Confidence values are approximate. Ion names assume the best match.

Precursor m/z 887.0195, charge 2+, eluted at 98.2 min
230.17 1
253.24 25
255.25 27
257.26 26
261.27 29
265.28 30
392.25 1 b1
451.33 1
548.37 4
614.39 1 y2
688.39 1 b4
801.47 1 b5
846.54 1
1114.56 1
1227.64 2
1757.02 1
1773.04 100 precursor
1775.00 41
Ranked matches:
1. (+304.21)-SPAQLGSTIYK(+304.21)	90%
Monoisotopic mass: 1772.0329 Da | Mass error: -4.8 ppm | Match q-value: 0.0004 | From protein: Succinate--CoA ligase [ADP/GDP-forming] subunit alpha, mitochondrial (Suclg1, A0A8C2LLF2) | Species: Cricetulus griseus | Observed mass: 1772.024 Da | Order not shown by the fragments: P2-Q4, G6-I9, Y10-K11

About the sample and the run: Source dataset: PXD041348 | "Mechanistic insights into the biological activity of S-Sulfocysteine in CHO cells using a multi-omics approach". The sample comes from Cricetulus griseus. Recorded for this sample: run type: fraction series; strain: CHO-K1 GS; material: cells; extract: tryptic peptides, high pH reversed-phase fraction; fraction: fraction 4. For digestion, trypsin was used. Analysis was carried out on timsTOF Pro.